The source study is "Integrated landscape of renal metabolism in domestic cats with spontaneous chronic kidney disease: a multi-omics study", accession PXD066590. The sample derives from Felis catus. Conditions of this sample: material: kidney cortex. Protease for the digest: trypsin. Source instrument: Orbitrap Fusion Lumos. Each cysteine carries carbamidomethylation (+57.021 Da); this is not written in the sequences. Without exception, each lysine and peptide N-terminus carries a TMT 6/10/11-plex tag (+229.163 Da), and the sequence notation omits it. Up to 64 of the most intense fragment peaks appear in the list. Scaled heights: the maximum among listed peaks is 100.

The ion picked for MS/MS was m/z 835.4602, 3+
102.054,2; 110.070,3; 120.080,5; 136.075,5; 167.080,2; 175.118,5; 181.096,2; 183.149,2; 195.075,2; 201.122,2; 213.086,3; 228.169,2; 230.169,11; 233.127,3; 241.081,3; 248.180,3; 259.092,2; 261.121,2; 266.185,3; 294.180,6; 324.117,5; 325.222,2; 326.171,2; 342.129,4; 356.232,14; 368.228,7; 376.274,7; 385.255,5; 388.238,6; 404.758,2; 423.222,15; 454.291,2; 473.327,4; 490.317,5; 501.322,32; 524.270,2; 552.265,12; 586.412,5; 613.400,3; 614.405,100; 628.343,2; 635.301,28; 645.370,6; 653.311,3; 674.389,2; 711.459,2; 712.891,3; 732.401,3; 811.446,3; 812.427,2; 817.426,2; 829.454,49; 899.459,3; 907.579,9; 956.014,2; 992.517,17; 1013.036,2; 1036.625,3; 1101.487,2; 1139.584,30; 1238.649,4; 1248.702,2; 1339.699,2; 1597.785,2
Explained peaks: 102.054 -> imm E, 120.080 -> imm F, 136.075 -> imm Y, 175.118 -> y1, 201.122 -> internal TV, 230.169 -> cleaved tag, 233.127 -> internal YP-CO, 241.081 -> internal EE-H2O, 259.092 -> internal EE, 261.121 -> internal YP, 294.180 -> internal PPV, 326.171 -> internal PVE, 368.228 -> y3-NH3, 385.255 -> y3, 388.238 -> b2, 423.222 -> internal PPVE, 473.327 -> a3, 501.322 -> b3, 552.265 -> internal PPVEE, 586.412 -> a4, 614.405 -> b4, 628.343 -> y5-NH3, 645.370 -> y5, 653.311 -> internal PPVEET, 711.459 -> b5, 732.401 -> y6, 811.446 -> y7-H2O, 812.427 -> y7-NH3, 829.454 -> y7, 907.579 -> b7, 992.517 -> y8, 1036.625 -> b8, 1139.584 -> y9, 1238.649 -> y10, 1248.702 -> b10-H2O, 1339.699 -> y11, 1597.785 -> y13
Peptide: SALIPPVEETVFYPSPYPIR
Assignment confidence: 99%
Mods: only the fixed ones
Molecular formula: C117[13C]4H183N24[15N]O32
Error: +0.9 ppm
Explained intensity: 77%
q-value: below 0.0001
Protein match: Presenilin-associated rhomboid-like protein, mitochondrial (PARL, A0ABI7XTZ3)
Position in protein: 77-96
Precursor neutral mass: 2503.359 Da